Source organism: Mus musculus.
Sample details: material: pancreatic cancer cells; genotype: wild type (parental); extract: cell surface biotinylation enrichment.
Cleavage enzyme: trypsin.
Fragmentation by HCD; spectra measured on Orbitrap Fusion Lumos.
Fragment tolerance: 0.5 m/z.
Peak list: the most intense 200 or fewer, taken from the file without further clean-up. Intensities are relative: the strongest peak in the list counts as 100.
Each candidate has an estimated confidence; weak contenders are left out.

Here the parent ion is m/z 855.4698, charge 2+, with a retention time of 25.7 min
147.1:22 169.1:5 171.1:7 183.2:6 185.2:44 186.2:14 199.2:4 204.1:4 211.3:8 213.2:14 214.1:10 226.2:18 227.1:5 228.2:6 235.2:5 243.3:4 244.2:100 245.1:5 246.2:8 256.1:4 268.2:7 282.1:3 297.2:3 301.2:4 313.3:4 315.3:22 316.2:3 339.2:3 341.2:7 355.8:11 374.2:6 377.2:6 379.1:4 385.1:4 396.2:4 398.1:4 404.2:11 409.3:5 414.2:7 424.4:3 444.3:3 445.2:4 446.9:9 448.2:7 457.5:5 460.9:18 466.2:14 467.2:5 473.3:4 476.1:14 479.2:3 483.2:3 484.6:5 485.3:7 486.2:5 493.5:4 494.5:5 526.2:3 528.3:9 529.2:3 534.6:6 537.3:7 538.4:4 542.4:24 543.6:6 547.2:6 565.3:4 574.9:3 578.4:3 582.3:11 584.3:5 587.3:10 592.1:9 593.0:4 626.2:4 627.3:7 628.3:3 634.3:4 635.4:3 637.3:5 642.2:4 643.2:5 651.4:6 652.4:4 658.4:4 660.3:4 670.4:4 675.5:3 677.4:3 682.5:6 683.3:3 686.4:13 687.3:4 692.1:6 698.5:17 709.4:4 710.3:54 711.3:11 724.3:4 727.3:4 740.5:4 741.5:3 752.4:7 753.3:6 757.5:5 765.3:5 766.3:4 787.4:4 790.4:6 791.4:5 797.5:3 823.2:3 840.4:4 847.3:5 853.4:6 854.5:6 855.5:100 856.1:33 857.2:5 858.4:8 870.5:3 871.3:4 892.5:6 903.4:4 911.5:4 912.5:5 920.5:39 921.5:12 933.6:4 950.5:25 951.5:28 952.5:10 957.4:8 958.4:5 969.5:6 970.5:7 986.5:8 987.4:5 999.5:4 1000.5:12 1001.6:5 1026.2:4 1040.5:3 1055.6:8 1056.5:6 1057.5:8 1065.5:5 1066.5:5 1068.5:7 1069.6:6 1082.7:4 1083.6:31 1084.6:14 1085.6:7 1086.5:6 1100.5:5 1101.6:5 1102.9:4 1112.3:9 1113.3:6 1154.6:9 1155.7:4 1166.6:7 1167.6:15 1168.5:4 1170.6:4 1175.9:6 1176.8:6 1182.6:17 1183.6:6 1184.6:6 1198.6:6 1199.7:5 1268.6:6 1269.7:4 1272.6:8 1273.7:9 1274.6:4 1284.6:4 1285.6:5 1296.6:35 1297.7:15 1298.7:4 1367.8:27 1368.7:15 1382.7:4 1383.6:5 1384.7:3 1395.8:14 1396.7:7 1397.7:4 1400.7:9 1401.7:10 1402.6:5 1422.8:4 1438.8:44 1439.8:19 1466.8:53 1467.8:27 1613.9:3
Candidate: [-17.0265]-QRQSVQPLYVNVAPK (firm)
Mods: cyclisation to pyroglutamate on the N-terminus; Chemical formula: C77H124N22O22; Theoretical neutral mass: 1708.9261 Da; Precursor mass error: -0.6 ppm; Intensity explained: 40%; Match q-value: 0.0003; Protein: Vascular cell adhesion protein 1 (Vcam1, P29533); Neutral mass: 1708.925 Da; Order not shown by the fragments: Q1-R2, Q3-S4
Matched peaks: 147.1: y1, 226.2: y2-18, 244.2: y2, 268.2: b2, 315.3: y3, 404.2: b7(2+), 460.9: b8(2+), 466.2: b4-17, 467.2: b4-17 iso1, 483.2: b4, 528.3: y5, 529.2: y5 iso1, 542.4: b9(2+), 565.3: b5-17, 582.3: b5, 592.1: b10(2+), 682.5: a6, 698.5: b12(2+), 710.3: b6, 711.3: b6 iso1, 920.5: b8, 921.5: b8 iso1, 1000.5: y9, 1001.6: y9 iso1, 1055.6: a9, 1065.5: b9-18, 1083.6: b9, 1084.6: b9 iso1, 1154.6: a10, 1182.6: b10, 1183.6: b10 iso1, 1296.6: b11, 1367.8: a12, 1395.8: b12, 1396.7: b12 iso1, 1438.8: a13, 1466.8: b13, 1467.8: b13 iso1